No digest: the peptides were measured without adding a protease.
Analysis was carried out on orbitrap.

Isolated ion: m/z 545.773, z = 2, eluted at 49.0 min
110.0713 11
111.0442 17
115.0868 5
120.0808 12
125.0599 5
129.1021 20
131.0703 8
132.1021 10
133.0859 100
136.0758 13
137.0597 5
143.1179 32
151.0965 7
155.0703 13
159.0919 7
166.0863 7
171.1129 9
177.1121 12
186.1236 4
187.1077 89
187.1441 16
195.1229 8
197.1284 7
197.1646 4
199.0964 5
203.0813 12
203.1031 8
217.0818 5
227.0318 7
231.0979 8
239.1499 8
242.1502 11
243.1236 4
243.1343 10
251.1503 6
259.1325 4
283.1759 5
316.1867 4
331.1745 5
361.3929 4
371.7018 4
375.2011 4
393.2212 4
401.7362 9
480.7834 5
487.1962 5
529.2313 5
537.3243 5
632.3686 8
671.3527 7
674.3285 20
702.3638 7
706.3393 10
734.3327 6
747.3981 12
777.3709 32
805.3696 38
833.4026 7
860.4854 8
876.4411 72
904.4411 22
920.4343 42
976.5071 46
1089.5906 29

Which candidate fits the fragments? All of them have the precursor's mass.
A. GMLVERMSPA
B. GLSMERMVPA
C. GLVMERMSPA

Result: B, GLSMERMVPA. How many b and y ions does each candidate match? 2 for A, 8 for B and 4 for C.

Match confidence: 98%
Peak identities:
mz,ion
187.1077,y2
702.3638,y6
833.4026,y7
920.4343,y8
171.1129,b2
674.3285,b6
805.3696,b7
904.4411,b8
143.1179,a2
777.3709,a7
876.4411,a8